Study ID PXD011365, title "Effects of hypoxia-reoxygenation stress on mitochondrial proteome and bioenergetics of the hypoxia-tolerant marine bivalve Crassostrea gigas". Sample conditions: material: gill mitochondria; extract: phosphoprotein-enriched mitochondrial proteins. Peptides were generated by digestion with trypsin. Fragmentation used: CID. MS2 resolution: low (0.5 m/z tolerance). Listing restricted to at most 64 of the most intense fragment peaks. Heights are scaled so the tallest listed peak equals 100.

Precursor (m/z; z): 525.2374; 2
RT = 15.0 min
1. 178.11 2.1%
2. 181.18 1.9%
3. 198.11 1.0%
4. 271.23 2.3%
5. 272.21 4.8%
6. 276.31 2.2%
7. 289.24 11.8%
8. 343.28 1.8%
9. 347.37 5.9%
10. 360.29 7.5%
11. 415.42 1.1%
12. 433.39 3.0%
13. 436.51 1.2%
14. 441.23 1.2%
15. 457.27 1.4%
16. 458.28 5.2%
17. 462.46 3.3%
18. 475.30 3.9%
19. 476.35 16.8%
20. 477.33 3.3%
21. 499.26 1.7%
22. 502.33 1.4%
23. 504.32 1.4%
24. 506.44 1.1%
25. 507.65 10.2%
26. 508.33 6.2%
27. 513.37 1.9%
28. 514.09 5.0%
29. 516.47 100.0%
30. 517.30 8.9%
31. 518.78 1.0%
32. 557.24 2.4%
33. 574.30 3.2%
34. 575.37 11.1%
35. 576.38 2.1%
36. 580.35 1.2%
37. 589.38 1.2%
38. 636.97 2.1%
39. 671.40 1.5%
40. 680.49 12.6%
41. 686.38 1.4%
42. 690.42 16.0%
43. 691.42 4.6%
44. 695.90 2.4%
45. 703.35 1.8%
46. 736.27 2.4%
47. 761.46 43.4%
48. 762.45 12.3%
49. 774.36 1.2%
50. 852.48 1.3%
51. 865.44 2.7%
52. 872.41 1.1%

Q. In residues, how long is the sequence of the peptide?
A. Residue count: 9.

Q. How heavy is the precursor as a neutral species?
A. In daltons, 1048.460, from (m/z − 1.00728) × 2.

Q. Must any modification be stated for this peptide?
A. Yes, it carries carbamidomethylation on C1.

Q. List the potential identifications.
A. C[Carbamidomethyl]QADVEATR
Posterior probability: 99%

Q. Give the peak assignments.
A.
b(2)-H2O	271.23
b(2)-NH3	272.21
y(2)	276.31
b(2)	289.24
y(3)	347.37
b(3)	360.29
b(4)	475.30
y(4)	476.35
y(4) isotope	477.33
parent-H2O++	516.47
b(5)-NH3	557.24
b(5)	574.30
y(5)	575.37
y(5) isotope	576.38
y(6)	690.42
y(6) isotope	691.42
y(7)	761.46
y(7) isotope	762.45